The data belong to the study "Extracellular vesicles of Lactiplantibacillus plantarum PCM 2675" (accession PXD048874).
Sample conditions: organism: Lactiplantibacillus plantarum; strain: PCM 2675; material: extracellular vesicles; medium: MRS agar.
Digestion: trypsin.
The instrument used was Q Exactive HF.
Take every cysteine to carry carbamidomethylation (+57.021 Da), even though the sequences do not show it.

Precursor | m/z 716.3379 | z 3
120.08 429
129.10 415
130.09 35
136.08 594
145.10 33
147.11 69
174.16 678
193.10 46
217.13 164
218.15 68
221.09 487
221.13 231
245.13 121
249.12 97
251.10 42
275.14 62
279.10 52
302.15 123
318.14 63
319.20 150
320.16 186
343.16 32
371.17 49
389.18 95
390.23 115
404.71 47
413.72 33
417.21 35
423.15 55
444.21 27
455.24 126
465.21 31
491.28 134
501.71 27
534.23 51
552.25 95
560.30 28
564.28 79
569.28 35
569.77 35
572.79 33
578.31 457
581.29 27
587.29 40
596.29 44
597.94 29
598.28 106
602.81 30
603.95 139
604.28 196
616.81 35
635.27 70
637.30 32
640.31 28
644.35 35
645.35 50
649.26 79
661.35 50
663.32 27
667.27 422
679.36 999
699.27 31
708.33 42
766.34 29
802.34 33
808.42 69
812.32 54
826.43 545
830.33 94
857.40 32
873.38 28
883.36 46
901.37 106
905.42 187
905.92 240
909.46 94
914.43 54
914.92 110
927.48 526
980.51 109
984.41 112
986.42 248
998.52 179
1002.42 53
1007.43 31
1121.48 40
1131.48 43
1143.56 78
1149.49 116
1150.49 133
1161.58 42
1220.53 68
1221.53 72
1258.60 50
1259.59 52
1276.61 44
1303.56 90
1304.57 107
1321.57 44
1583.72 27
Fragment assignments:
- F immonium, 120.08
- y(1)-H2O+, 129.10
- y(1)-NH3+, 130.09
- Y immonium, 136.08
- y(1)+, 147.11
- a(2)+, 193.10
- internal PF-CO, 217.13
- y(2)+, 218.15
- b(2)+, 221.09
- internal TF-CO, 221.13
- internal PF, 245.13
- internal TF, 249.12
- internal SY, 251.10
- internal YD, 279.10
- b(3)-H2O+, 302.15
- y(3)+, 319.20
- b(3)+, 320.16
- internal PFGS, 389.18
- y(4)+, 390.23
- y(8)-H2O++, 404.71
- y(8)++, 413.72
- b(4)+, 417.21
- internal GSYD, 423.15
- y(9)-H2O++, 455.24
- y(5)+, 491.28
- internal PFGSY, 552.25
- y(6)-H2O+, 560.30
- b(5)+, 564.28
- y(6)+, 578.31
- y(11)++, 581.29
- y(7)-H2O+, 661.35
- internal PFGSYD, 667.27
- y(7)+, 679.36
- b(7)+, 708.33
- y(8)-H2O+, 808.42
- y(8)+, 826.43
- y(17)-H2O++, 905.42
- y(17)-NH3++, 905.92
- y(9)-H2O+, 909.46
- y(17)++, 914.43
- y(9)+, 927.48
- y(10)-H2O+, 980.51
- b(9)+, 986.42
- y(10)+, 998.52
- b(10)-H2O+, 1131.48
- y(11)-H2O+, 1143.56
- b(10)+, 1149.49
- b(10)+ iso1, 1150.49
- y(11)+, 1161.58
- b(11)+, 1220.53
- b(11)+ iso1, 1221.53
- y(12)-H2O+, 1258.60
- y(12)-H2O+ iso1, 1259.59
- y(12)+, 1276.61
- b(12)-H2O+, 1303.56
- b(12)-H2O+ iso1, 1304.57
- b(12)+, 1321.57
- y(15)+, 1583.72
Possible peptides:
1) YGVPFGSYDYATFTSTATAK, very high, 99%
Molecular formula: C100H139N21O32; Monoisotopic mass: 2145.9895 Da; Precursor error: +1.1 ppm; Share of listed intensity explained: 76%; Order not shown by the fragments: Y1-G2, G6-S7